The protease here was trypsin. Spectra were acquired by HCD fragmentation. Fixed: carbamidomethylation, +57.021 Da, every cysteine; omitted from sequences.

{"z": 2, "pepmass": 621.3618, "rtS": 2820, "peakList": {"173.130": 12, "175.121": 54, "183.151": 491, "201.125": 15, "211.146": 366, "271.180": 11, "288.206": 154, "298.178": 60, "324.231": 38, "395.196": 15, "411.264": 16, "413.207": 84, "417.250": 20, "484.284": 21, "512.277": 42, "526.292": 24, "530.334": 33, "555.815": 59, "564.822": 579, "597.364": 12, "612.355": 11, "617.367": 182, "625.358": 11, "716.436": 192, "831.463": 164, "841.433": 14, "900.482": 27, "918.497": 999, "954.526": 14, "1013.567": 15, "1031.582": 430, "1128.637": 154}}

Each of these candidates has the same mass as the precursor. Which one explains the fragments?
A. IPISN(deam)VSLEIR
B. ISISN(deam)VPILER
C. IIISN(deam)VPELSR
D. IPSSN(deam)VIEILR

Answer A: IPISN(deam)VSLEIR.

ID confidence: 99%
Peak annotations:
  175.12 y1
  288.21 y2
  417.25 y3
  530.33 y4
  617.37 y5
  716.44 y6
  831.46 y7
  918.50 y8
  1031.58 y9
  1128.64 y10
  564.82 y10^2+
  211.15 b2
  324.23 b3
  411.26 b4
  526.29 b5
  625.36 b6
  954.53 b9
  271.18 y2-NH3
  900.48 y8-H2O
  1013.57 y9-H2O
  555.82 y10-H2O^2+
  183.15 a2
  597.36 a6
  612.36 precursor-H2O^2+
  173.13 internal IS-CO
  201.13 internal IS
  298.18 internal PIS
  413.21 internal PISN(deam)
  512.28 internal PISN(deam)V